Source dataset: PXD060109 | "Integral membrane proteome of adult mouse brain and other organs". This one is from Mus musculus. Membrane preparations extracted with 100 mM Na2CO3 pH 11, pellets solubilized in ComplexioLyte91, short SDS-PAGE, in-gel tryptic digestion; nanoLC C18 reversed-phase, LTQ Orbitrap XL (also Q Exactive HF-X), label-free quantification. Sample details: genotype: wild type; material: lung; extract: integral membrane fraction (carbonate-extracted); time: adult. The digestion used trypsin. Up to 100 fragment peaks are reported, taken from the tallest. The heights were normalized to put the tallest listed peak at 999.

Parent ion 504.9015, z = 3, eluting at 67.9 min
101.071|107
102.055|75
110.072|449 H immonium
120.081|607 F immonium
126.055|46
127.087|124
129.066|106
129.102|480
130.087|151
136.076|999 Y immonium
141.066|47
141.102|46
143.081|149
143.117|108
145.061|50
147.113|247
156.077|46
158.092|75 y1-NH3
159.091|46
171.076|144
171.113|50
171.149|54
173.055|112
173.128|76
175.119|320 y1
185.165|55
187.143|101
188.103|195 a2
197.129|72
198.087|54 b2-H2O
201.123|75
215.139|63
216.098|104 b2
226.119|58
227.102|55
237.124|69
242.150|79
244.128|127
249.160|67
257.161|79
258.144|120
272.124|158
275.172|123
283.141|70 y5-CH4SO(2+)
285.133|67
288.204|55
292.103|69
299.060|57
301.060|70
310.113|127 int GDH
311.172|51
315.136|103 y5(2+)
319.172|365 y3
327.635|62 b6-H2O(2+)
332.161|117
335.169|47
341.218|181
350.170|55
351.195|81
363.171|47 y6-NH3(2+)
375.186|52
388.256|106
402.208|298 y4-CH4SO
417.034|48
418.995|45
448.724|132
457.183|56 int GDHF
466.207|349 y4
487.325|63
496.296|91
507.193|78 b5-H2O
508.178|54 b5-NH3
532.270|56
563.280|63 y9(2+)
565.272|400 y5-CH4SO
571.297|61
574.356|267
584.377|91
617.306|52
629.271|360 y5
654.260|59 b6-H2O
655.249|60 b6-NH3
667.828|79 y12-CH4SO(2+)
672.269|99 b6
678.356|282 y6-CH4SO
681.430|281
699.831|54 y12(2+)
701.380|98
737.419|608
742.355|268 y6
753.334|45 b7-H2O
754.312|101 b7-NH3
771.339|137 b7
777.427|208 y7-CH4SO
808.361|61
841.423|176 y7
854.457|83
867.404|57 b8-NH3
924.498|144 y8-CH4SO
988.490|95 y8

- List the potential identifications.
  NTGDHFVLYM(ox)GSR
Estimated probability: 0.99

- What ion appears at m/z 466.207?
  Assignment for m/z 466.207: y4, i.e. the last 4 residues (MGSR), charge 1+.

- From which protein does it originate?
  Laminin subunit alpha-5 (Lama5, Q61001), residues 2780 to 2792; the same sequence is also encoded elsewhere (other genes: 1).

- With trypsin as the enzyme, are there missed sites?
  None were missed.

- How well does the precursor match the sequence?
  We calculate m/z 504.9015, so the error is 0.0 ppm.